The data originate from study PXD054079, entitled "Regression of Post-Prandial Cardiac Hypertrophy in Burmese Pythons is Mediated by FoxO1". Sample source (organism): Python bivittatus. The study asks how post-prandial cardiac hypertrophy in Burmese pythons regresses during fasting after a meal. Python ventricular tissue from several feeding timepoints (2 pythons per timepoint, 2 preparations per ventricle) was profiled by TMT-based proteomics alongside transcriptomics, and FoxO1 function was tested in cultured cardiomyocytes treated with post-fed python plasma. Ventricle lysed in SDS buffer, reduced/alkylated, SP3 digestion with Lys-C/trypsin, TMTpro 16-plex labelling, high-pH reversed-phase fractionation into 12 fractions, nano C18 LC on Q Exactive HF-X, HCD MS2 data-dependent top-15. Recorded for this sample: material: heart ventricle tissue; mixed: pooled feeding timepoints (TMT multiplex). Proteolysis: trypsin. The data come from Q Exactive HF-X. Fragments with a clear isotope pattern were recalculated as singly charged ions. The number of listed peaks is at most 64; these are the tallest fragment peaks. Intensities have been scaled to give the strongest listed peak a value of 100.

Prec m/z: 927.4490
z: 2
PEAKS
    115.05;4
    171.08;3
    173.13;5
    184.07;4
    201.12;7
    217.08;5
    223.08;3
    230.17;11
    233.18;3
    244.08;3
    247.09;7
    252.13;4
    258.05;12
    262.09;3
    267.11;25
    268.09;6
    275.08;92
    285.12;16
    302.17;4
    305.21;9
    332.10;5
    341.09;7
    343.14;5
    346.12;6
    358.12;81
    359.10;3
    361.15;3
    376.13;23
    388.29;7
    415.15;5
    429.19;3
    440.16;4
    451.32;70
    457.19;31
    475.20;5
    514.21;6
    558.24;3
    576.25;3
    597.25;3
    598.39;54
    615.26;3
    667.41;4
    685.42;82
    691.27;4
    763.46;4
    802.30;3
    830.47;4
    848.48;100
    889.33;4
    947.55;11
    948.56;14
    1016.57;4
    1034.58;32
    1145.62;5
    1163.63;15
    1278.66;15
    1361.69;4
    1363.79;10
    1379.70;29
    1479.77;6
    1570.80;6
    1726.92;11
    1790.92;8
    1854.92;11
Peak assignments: 173.13 [int(TV-CO)], 201.12 [int(TV)], 217.08 [int(TD)], 244.08 [int(C(cam)T-H2O)], 247.09 [a2], 258.05 [b2-NH3], 262.09 [int(C(cam)T)], 275.08 [b2], 302.17 [int(TVT)], 305.21 [whole tag], 343.14 [int(C(cam)TV-H2O)], 346.12 [int(TDE)], 358.12 [b3-H2O], 359.10 [b3-NH3], 361.15 [int(C(cam)TV)], 376.13 [b3], 451.32 [y1], 457.19 [b4-H2O], 475.20 [b4], 558.24 [b5-H2O], 576.25 [b5], 598.39 [y2], 667.41 [y3-H2O], 685.42 [y3], 691.27 [b6], 802.30 [b7-H2O], 830.47 [y4-H2O], 848.48 [y4], 889.33 [b8-H2O], 947.55 [y5], 1016.57 [y6-H2O], 1034.58 [y6], 1145.62 [y7-H2O], 1163.63 [y7], 1278.66 [y8], 1361.69 [y9-H2O], 1379.70 [y9]
ID: NC(cam)TVTDESVYSFK(tmtpro)
Match confidence: 0.99
Modifications: carbamidomethylation on C2 and a TMTpro tag on K13
Chemical formula: C74[13C]7H125N17[15N]2O28S
Monoisotopic mass: 1852.8838 Da
Mass error: -0.2 ppm
Backbone bonds with an ion: 11 of 12
Source protein: Titin (TTN, A0A9F5I8Y1)
Location: 2747-2759
Neutral mass: 1852.883 Da
Stretches of unproven order: N1-C2